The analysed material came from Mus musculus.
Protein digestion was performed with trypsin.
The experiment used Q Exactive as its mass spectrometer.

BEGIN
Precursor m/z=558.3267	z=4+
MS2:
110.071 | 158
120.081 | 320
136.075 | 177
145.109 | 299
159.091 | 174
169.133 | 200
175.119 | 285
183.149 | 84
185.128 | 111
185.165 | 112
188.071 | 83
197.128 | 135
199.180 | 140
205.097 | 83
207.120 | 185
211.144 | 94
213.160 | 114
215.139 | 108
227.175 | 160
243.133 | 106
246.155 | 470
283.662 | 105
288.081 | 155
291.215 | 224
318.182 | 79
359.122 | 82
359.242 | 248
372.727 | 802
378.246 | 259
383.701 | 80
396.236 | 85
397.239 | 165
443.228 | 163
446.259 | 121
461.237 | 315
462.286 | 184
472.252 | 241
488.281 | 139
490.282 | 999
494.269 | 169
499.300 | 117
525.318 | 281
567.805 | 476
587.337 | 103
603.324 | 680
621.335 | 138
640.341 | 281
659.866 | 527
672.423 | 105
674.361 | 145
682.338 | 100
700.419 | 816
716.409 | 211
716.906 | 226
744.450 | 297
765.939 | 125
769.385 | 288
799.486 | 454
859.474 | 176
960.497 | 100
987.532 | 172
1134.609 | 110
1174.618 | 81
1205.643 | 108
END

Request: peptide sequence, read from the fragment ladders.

The precursor has m/z 558.3267 and charge 4+, which gives a neutral mass of 2229.278 Da.

y series, C-terminal end first, starting from the mass of water plus a proton (19.018):
y1 175.119: +156.101 = R
y2 246.155: +71.036 = A
y4 472.252: +226.097 = possibly E + P (order not shown)
y5 744.450: +272.198 = K(+144.10)
y6 859.474: +115.024 = D
y7 987.532: +128.058 = Q
y8 1134.609: +147.077 = F
y9 1205.643: +71.034 = A
Between the last y ion and the whole peptide (MH+): 1024.64 = an unassigned stretch

For the b series, read from the N-terminus and start from a proton (1.007):
b2 359.242: +358.235 = possibly L/I + T, after taking off the terminal +144.10 (order not shown)
b3 490.282: +131.040 = M
b4 587.337: +97.055 = P
b5 700.419: +113.082 = L/I
b6 799.486: +99.067 = V

The complement of y 1205.643 lies 226.16 from b 799.486: possibly L/I + L/I

These steps get as far as {358.235}MPLV{226.16}AFQDK(itraq4){226.097}AR, leaving the gaps open. Mass does not tell L from I, so L stands for either.

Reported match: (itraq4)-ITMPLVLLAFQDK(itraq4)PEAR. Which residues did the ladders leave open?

(itraq4)-IT accounts for the 358.235 gap (calc. 358.234).
LL accounts for the 226.16 gap (calc. 226.168).
PE accounts for the 226.097 gap (calc. 226.095).
Peptide mass: 2229.280 Da (calculated).

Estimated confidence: 0.99
Peak annotations: 120.081 is immonium F | 145.109 is whole tag | 175.119 is y1+ | 183.149 is internal PL-CO | 185.128 is internal LA | 185.165 is internal LV-CO | 199.180 is internal LL-CO | 211.144 is internal PL | 213.160 is internal LV | 227.175 is internal LL | 246.155 is y2+ | 359.242 is b2+ | 372.727 is y5++ | 462.286 is a3+ | 472.252 is y4+ | 490.282 is b3+ | 494.269 is y7++ | 499.300 is internal K(itraq4)PE | 567.805 is y8++ | 587.337 is b4+ | 603.324 is y9++ | 659.866 is y10++ | 672.423 is a5+ | 700.419 is b5+ | 716.409 is y11++ | 716.906 is y11++ isotope | 744.450 is y5+ | 765.939 is y12++ | 799.486 is b6+ | 859.474 is y6+ | 987.532 is y7+ | 1134.609 is y8+ | 1205.643 is y9+